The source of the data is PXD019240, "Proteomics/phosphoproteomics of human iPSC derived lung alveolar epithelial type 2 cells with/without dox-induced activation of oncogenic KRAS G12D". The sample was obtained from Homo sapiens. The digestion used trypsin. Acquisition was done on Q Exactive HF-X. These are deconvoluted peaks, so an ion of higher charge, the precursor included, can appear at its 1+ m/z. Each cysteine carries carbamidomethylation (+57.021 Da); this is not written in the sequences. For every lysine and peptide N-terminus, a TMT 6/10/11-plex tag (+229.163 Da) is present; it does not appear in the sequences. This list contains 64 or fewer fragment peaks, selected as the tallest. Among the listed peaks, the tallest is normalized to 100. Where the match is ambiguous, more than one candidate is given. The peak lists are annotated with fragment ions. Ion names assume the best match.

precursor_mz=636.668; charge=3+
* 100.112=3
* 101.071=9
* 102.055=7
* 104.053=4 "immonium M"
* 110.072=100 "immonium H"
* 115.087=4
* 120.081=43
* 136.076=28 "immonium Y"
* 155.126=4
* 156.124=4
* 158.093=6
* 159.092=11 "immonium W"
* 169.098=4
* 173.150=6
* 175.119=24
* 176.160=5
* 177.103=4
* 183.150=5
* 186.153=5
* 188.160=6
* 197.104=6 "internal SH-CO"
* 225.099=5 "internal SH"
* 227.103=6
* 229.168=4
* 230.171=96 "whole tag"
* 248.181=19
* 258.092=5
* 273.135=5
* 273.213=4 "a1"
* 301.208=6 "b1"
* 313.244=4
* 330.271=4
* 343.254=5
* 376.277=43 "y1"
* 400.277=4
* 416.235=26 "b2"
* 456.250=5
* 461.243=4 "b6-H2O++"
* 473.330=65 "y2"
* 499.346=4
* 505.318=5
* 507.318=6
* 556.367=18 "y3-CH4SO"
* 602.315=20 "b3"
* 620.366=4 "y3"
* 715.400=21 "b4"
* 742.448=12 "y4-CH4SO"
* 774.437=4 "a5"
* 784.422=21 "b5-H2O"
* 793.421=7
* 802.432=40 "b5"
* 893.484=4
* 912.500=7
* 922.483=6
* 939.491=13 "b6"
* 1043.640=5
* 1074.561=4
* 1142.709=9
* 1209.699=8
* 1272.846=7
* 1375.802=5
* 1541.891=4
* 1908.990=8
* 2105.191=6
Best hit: ADWLSHYWM(ox)PK
Assignment confidence: very strong
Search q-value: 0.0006; Protein match: Asparagine synthetase [glutamine-hydrolyzing] (ASNS, P08243); Observed mass: 1906.982 Da; Residues the ladder does not order: Y7-W8